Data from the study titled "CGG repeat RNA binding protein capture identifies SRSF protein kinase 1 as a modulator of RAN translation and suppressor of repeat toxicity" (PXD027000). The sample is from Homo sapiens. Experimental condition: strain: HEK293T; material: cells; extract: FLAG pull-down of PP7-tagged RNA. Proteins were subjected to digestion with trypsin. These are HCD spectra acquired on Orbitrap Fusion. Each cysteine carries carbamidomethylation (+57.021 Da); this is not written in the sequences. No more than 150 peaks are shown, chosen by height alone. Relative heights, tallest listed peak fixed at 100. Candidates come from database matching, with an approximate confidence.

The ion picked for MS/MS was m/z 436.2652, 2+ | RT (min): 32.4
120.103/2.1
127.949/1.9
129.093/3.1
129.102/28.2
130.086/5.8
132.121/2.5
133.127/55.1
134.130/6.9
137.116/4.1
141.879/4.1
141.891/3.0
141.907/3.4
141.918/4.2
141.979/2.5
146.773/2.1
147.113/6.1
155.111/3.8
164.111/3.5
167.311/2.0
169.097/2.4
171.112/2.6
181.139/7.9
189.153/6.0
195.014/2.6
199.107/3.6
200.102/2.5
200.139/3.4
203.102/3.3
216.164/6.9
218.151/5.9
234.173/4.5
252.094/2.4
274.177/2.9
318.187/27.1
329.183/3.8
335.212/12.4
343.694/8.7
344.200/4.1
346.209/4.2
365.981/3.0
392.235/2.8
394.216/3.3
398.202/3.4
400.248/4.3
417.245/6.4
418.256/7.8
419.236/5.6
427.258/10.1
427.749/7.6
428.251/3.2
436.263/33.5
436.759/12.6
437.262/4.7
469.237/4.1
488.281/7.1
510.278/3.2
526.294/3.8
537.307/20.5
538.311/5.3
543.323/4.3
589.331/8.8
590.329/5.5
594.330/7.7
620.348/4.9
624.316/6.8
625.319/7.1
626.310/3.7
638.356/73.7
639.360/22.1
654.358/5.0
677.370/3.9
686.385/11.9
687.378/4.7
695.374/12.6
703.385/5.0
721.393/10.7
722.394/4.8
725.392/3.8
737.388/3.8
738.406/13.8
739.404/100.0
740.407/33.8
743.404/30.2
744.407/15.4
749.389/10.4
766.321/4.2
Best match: K(+4)TTTTPGR(+6), probability 0.99
Modifications: a SILAC label on K1 and a heavy SILAC label on R8
Molecular formula: C29[13C]6H60[2H]4N12O13
Calculated monoisotopic mass: 870.5168 Da
Mass error: -1.1 ppm
Matched intensity: 49%
Cleavages seen: 5 of 7
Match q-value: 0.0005
Source protein: High mobility group protein HMG-I/HMG-Y (HMGA1, P17096)
Residues: 74-81
Taxon: Homo sapiens
Fragment ions:
y(1)-NH3: 164.111
internal TP-CO: 171.112
y(1): 181.139
internal TP: 199.107
internal TT: 203.102
b(2)-H2O: 216.164
b(2): 234.173
y(3)-NH3: 318.187
y(3): 335.212
b(4)-H2O: 418.256
parent-H2O++: 427.258
parent-NH3++: 427.749
parent-NH3++ M+1: 428.251
parent++: 436.263
y(5): 537.307
y(5) M+1: 538.311
y(6)-H2O: 620.348
y(6): 638.356
y(6) M+1: 639.360
y(7)-H2O: 721.393
y(7)-H2O M+1: 722.394
y(7): 739.404
y(7) M+1: 740.407